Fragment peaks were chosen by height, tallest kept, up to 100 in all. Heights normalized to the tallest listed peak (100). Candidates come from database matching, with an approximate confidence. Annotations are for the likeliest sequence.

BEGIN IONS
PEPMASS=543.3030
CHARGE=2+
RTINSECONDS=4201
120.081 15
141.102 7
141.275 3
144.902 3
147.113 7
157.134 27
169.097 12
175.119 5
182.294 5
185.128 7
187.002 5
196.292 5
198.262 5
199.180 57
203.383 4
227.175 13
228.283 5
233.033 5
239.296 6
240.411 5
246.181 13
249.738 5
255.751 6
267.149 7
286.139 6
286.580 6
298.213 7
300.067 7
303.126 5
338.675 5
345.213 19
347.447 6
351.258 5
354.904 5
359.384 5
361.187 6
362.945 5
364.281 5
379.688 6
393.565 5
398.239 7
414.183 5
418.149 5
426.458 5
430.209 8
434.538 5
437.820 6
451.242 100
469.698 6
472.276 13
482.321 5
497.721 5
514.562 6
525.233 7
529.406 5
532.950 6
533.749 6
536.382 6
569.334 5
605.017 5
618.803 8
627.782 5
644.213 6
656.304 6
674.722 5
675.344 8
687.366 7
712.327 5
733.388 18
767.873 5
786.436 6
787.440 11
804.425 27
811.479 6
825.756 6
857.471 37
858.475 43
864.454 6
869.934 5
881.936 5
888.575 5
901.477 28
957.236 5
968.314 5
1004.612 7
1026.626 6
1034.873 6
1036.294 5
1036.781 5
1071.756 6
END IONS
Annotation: immonium F = 120.081; y(1) = 147.113; a(2) = 157.134; b(2) = 185.128; y(2) = 246.181; internal PAFN = 430.209; y(8) 2+ = 451.242; y(4) = 472.276; internal PAFNPE = 656.304; y(6) = 733.388; y(7) = 804.425; y(8) = 901.477
Sequences that fit:
- AIPAFNPEVK, 99%
PTMs: none
Calculated mass: 1084.5917 Da
Share of listed intensity explained: 32%
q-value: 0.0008
Protein match: Peptidyl-prolyl cis-trans isomerase CYP38-like PsbQ-like domain-containing protein (CHLRE_06g303300v5, A8INE5)
Position in protein: 78-87
Observed mass: 1084.591 Da
Residues whose order the peaks leave open: A1-I2, F5-N6, P7-E8

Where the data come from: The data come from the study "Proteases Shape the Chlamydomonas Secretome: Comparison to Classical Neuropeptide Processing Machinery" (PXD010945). Organism of origin: Chlamydomonas reinhardtii. Sample conditions: material: soluble secretome of mating gametes; extract: SDS-PAGE gel slice, tryptic digest. The sample was digested using trypsin. Instrument for these spectra: Orbitrap Fusion.